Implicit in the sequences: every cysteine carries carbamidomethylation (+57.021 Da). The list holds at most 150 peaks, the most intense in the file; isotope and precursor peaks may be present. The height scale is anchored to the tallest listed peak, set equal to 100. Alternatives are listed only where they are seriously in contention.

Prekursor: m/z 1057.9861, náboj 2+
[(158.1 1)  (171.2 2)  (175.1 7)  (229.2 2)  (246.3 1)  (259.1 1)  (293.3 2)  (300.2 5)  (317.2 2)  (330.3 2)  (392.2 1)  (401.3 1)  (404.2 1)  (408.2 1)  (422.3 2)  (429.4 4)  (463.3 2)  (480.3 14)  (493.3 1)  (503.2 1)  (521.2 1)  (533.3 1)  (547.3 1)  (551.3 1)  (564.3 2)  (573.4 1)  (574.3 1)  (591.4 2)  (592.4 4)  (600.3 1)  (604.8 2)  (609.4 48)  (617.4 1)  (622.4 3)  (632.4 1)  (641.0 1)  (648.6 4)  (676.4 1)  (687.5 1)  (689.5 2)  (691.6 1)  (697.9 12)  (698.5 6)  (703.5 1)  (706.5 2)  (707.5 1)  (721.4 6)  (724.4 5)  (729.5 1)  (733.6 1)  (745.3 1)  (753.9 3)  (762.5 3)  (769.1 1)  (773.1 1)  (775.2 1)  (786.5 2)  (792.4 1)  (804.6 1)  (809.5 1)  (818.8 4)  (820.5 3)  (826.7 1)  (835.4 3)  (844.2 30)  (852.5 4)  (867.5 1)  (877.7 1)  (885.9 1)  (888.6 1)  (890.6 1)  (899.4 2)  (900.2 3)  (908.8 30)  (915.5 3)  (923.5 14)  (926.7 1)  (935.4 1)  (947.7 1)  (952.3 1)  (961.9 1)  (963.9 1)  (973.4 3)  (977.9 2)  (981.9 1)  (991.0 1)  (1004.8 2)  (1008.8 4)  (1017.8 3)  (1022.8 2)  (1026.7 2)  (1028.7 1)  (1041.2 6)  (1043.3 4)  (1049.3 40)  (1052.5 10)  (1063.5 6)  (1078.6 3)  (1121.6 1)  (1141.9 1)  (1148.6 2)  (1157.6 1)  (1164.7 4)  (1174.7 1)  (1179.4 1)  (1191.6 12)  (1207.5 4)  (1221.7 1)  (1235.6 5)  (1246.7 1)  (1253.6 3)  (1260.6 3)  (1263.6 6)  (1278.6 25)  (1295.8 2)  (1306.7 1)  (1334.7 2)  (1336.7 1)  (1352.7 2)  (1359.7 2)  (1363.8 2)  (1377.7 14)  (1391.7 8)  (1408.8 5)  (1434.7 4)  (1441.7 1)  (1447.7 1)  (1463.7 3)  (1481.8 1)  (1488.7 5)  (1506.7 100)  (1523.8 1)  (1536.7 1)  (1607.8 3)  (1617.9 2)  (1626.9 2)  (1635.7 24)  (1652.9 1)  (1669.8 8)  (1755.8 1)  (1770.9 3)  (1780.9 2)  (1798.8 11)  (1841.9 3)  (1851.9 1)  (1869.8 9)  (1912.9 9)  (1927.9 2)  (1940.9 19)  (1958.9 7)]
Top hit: VAEEYEVSREAQDEYAAR (firm, 99%)
PTMs: none
Theoretical neutral mass: 2113.9552 Da
Error: +1.1 ppm
Intensity explained: 73%
Order not shown by the fragments: V1-E3, S8-R9
Fragment matches: b13 at 1506.7; y5 at 609.4; p-H2O^2 at 1049.3; y15^2 at 908.8; y14^2 at 844.2; y11-NH3 at 1278.6; b14 at 1635.7; b17 at 1940.9; y4 at 480.3; y12-NH3 at 1377.7; y8 at 923.5; y12^2 at 697.9; y10-NH3 at 1191.6; b15 at 1798.8; y9 at 1052.5; a17 at 1912.9; b16 at 1869.8; y14-NH3 at 1669.8; b12 at 1391.7; y1 at 175.1; b6 at 721.4; b11 at 1263.6; b9 at 1063.5; a11 at 1235.6; y6 at 724.4; b13-H2O at 1488.7; a10 at 1164.7; y7 at 852.5; b4 at 429.4; a14 at 1607.8; a15 at 1770.9; a16 at 1841.9; b7 at 820.5; y7-NH3 at 835.4; y13^2 at 762.5; b15-H2O at 1780.9; y16-NH3 at 1927.9; y6-H2O at 706.5; y5-H2O at 591.4; y6-H2O M+1 at 707.5

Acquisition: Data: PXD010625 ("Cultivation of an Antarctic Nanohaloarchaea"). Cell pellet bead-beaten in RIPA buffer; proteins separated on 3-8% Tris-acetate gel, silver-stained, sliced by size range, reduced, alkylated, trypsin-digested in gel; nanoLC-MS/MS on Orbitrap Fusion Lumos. Peptides were produced with trypsin as the protease. The instrument in this experiment was Orbitrap Fusion Lumos. The fragment scans are low resolution (about ±0.5 m/z).